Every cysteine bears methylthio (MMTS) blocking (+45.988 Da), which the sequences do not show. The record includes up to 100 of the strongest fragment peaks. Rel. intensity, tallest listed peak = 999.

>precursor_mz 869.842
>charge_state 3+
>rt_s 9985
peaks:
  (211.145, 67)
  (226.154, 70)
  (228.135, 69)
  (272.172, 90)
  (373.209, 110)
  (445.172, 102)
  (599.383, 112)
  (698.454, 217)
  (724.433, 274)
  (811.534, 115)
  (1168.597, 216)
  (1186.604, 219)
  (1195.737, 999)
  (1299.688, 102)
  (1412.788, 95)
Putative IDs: {"KAPNITVPDYSIIPTSVLVTLLPR": 0.90}
Monoisotopic mass: 2606.5047 Da; Explained intensity: 90%; Protein match: Transcriptional activator of sulfur metabolism MET4 (MET4, P32389); Location: 341-364; Protein's organism: Saccharomyces cerevisiae; Observed mass: 2606.504 Da
Peaks accounted for: 211.145 = int IP, 228.135 = int NI, 272.172 = y2, 599.383 = y5, 698.454 = y6, 724.433 = b7, 811.534 = y7, 1168.597 = b11-H2O, 1186.604 = b11, 1195.737 = y11, 1299.688 = b12, 1412.788 = b13

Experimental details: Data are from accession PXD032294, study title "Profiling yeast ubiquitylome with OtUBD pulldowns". The sample originates from Saccharomyces cerevisiae. Experimental condition: material: whole cell lysate, affinity pulldown eluate; medium: YPD; time: mid-exponential phase. Proteins were subjected to digestion with trypsin. Data acquired on Q Exactive.